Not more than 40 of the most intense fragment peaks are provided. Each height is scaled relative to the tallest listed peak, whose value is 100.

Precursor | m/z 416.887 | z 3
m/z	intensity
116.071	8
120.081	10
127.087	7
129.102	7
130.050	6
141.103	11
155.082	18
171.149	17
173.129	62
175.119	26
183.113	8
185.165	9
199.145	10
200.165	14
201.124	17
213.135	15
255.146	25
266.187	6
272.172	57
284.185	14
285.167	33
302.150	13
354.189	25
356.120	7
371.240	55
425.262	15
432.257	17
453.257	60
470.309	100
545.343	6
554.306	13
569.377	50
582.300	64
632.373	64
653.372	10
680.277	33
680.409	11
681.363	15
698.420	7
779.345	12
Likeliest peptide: RQS[Phospho]VEVVVPR
Confidence in the match: 99%
Other contenders: none close
Modifications: phosphorylation on S3 | Chemical formula: C50H90N17O18P | Calculated monoisotopic mass: 1247.6387 Da | Explained intensity: 63% | Bond coverage: 7 of 9 | Taxon: Arabidopsis thaliana | Order taken from the database: R1-Q2, S3-V4
Fragment annotation:
mz,ion
175.119,y1+
272.172,y2+
371.240,y3+
470.309,y4+
569.377,y5+
698.420,y6+
285.167,b2+
680.277,b5+
779.345,b6+
255.146,y2-NH3+
680.409,y6-H2O+
354.189,b3-H3PO4+
453.257,b4-H3PO4+
582.300,b5-H3PO4+
681.363,b6-H3PO4+
171.149,internal VV-CO
199.145,internal VV

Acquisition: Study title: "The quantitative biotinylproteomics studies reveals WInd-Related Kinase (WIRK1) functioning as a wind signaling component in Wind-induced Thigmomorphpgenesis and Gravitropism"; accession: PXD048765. Sample organism: Arabidopsis thaliana. Arabidopsis transgenic plants expressing TurboID alone or fused to MKK1 or MKK2 were grown with biotin and estradiol, given a short wind treatment, and analysed by proximity-labeling biotinylproteomics with 15N/14N metabolic labeling. The aim was to find proteins near MKK1 and MKK2 in wind force signaling. Instrument used: Orbitrap Fusion Lumos.